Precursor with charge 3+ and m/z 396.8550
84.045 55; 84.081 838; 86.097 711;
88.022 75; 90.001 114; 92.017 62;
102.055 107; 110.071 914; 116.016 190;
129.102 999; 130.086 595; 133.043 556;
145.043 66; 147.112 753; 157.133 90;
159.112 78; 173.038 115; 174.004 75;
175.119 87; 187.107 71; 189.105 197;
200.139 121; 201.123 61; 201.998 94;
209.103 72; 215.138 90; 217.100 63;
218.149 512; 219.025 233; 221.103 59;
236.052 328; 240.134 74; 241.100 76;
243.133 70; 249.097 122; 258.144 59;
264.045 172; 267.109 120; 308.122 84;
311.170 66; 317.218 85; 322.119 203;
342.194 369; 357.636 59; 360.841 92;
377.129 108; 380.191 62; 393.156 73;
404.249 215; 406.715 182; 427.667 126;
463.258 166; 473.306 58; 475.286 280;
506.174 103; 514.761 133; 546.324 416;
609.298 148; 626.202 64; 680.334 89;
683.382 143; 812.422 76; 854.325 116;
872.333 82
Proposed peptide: C[Carbamidomethyl]CLEHAASVAK
Reliability: 0.99
Modified residues: carbamidomethylation on C1; Formula: C48H81N15O16S2; Calculated monoisotopic mass: 1187.5427 Da; Bond coverage: 10 of 10
Assigned peaks: imm E-H2O = 84.045 | imm K-NH3 = 84.081 | imm L/I = 86.097 | imm E = 102.055 | imm H = 110.071 | y1-H2O = 129.102 | y1-NH3 = 130.086 | a1 = 133.043 | y1 = 147.112 | y3++ = 159.112 | internal SV = 187.107 | internal CL-CO = 189.105 | y2-H2O = 200.139 | y2-NH3 = 201.123 | internal HA = 209.103 | internal LE-CO = 215.138 | internal CL = 217.100 | y2 = 218.149 | a2 = 236.052 | internal ASV-H2O = 240.134 | internal LE = 243.133 | internal EH-H2O = 249.097 | internal ASV = 258.144 | b2 = 264.045 | internal EH = 267.109 | y3 = 317.218 | b5++ = 322.119 | y7++ = 342.194 | b6++ = 357.636 | b3 = 377.129 | internal LEH = 380.191 | b7++ = 393.156 | y4 = 404.249 | y8++ = 406.715 | b8-H2O++ = 427.667 | y9++ = 463.258 | y5 = 475.286 | b4 = 506.174 | y10++ = 514.761 | y6 = 546.324 | y7 = 683.382 | y8 = 812.422 | b8-H2O = 854.325 | b8 = 872.333

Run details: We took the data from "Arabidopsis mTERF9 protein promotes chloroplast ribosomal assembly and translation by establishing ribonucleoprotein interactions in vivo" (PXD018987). This sample is of Arabidopsis thaliana origin. Note that the instrument was Q Exactive.